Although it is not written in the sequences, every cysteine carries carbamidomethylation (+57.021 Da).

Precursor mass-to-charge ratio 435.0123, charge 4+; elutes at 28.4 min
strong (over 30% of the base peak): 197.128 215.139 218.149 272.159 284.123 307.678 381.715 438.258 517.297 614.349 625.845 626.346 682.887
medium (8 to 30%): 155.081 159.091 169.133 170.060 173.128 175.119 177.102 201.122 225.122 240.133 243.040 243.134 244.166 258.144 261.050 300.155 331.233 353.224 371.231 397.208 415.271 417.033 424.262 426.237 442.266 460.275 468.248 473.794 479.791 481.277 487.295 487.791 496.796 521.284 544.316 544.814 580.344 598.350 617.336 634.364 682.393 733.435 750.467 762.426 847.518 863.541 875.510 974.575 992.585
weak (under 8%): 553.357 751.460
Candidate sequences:
- EIQTAVRLVLPGELAK: good
Molecular formula: C78H137N21O23 | Precursor mass error: +0.3 ppm | Backbone bonds with an ion: 6 of 15 | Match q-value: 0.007 | Neutral mass: 1736.020 Da
Peak labels: y_6 at 614.349; y_5 at 517.297; y_6^2 at 307.678; a_2 at 215.139; internal PGE at 284.123; y_2 at 218.149; internal TAV at 272.159; internal LPGE at 397.208; y_3 at 331.233; internal GEL at 300.155; y_4 at 460.275; b_9-H2O at 992.585; y_2-NH3 at 201.122; b_9-H2O^2 at 496.796; b_2 at 243.134; b_2-H2O at 225.122; y_4-H2O at 442.266

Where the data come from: The sample was prepared from Nicotiana benthamiana. Sample details: material: leaf; treatment: vehicle (DMSO). Protease used: trypsin. The fragmentation method was HCD, and the measurements were made on Q Exactive.